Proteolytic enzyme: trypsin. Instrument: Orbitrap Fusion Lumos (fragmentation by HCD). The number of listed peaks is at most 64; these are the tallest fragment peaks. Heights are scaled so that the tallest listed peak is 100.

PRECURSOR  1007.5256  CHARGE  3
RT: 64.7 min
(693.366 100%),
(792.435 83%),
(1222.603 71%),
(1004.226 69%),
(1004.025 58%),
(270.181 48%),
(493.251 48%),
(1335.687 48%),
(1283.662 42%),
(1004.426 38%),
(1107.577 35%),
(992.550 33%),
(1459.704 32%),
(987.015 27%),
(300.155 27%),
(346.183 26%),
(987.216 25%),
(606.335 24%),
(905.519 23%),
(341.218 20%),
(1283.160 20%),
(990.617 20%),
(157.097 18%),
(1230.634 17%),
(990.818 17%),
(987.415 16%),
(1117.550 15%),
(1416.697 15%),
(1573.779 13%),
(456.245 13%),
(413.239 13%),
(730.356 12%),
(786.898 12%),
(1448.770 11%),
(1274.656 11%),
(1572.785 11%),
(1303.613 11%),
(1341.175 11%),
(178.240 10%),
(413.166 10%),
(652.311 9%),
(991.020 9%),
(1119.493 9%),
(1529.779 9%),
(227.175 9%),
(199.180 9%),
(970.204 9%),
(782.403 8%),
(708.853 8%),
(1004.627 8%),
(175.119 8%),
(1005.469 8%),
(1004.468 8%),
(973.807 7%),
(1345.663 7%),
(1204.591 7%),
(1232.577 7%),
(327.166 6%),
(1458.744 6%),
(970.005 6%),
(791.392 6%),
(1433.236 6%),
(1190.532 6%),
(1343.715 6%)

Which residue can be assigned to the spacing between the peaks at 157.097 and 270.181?
For a gap of 113.084, the match is leucine or isoleucine (L/I), with residue mass 113.084.

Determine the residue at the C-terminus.
It is arginine (R).

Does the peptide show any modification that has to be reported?
Yes: carbamylation on the N-terminus.

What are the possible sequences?
(carb)-LLADPTGAFGKETDLLLDDSLVSIFGNR
Reliability: 0.85
Competing matches: none in contention

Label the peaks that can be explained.
175.119 = y1 | 346.183 = y3 | 493.251 = y4 | 606.335 = y5 | 693.366 = y6 | 792.435 = y7 | 905.519 = y8 | 992.550 = y9 | 1107.577 = y10 | 1222.603 = y11 | 1335.687 = y12 | 1448.770 = y13 | 1283.160 = y24^2+ | 157.097 = b1 | 270.181 = b2 | 341.218 = b3 | 456.245 = b4 | 782.403 = b8 | 1459.704 = b14 | 730.356 = b14^2+ | 1572.785 = b15 | 786.898 = b15^2+ | 1204.591 = y11-H2O | 1274.656 = y24-NH3^2+ | 199.180 = int. LL-CO | 227.175 = int. LL | 300.155 = int. LAD | 327.166 = int. PTGA | 1283.662 = y24^2+ M+1 | 1573.779 = b15 M+1

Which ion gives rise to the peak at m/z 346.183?
The ion y3 accounts for m/z 346.183: the last 3 residues (GNR), charge 1+.

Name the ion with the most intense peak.
m/z 693.366 = y6; the last 6 residues (SIFGNR), charge 1+.